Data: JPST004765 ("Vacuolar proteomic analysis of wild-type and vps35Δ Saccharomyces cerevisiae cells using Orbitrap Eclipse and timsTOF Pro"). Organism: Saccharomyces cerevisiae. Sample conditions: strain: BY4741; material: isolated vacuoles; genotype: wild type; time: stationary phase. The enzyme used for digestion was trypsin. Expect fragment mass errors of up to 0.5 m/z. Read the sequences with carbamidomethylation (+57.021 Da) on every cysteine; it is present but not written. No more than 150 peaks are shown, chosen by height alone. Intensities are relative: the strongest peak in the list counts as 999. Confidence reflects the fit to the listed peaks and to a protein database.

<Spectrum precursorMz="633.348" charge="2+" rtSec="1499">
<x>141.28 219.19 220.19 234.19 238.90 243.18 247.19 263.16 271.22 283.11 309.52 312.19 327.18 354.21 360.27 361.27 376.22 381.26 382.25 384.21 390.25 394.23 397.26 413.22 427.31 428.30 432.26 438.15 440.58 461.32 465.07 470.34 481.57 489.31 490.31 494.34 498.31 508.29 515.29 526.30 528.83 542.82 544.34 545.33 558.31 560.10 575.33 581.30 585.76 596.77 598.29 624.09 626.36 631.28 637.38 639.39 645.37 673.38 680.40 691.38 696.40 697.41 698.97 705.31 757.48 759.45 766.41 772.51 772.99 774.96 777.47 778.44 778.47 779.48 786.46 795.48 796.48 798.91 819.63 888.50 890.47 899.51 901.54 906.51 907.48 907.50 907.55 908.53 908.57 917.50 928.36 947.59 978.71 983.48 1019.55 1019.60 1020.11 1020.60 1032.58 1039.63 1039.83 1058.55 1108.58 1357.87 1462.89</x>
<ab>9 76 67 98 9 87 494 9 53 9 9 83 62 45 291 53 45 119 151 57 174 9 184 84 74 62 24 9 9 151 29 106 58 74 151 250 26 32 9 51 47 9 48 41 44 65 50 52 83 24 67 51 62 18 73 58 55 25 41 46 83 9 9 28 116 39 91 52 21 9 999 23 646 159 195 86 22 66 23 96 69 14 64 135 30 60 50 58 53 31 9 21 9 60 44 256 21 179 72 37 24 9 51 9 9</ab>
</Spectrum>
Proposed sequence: FVLEPWIFSK [99%]
PTMs: none
Matched intensity: 40%
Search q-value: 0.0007
Protein match: Uncharacterized glycosyl hydrolase YBR056W (YBR056W, P38081)
Species: Saccharomyces cerevisiae
Measured neutral mass: 1264.681 Da
Termini: one end was not made by the enzyme
Residues the ladder does not order: F1-V2, S9-K10
Peak annotations: [(234.19, "y2 +SK"), (381.26, "y3 +F"), (494.34, "y4 +I"), (680.40, "y5 +W"), (777.47, "y6 +P"), (906.51, "y7 +E"), (1019.60, "y8 +L"), (247.19, "b2 +FV"), (360.27, "b3 +L"), (489.31, "b4 +E"), (772.51, "b6 +PW"), (1032.58, "b8 +IF"), (759.45, "y6-H2O"), (888.50, "y7-H2O"), (219.19, "a2"), (461.32, "a4"), (558.31, "a5"), (361.27, "b3 13C"), (778.44, "y6 13C"), (907.48, "y7 13C")]